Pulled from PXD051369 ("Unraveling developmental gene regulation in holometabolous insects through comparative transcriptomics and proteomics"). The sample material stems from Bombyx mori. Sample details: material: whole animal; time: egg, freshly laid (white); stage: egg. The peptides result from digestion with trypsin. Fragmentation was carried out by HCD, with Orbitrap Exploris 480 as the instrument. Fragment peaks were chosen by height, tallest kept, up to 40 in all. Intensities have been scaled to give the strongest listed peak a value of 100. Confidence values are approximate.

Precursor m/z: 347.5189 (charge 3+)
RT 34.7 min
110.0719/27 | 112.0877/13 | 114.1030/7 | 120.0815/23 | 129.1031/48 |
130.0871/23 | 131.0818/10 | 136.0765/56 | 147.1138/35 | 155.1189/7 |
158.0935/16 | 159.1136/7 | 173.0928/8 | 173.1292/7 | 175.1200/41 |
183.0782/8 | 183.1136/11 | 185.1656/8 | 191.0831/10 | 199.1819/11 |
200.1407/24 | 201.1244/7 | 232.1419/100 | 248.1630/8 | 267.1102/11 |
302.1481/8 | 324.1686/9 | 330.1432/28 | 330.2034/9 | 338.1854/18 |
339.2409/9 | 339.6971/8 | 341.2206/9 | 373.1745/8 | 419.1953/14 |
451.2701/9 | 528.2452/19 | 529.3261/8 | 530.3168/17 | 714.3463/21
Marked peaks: y1 +K = 147.1138, y4 +HED = 528.2452, y6 +SV = 714.3463, y1-H2O = 129.1031, y1-NH3 = 130.0871, y3-H2O = 373.1745, Imm-H = 110.0719
Top candidate: VNLSVHEDK
Confidence in the match: 90%
Other contenders: none
Elemental formula: C44H73N13O16 | Theoretical neutral mass: 1039.5298 Da | Cleavages seen: 3 of 8 | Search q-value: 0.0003 | Source protein: Kinesin-like protein (100144600, A1E129) | Residues: 158-166 | Species: Bombyx mori | Neutral mass: 1039.535 Da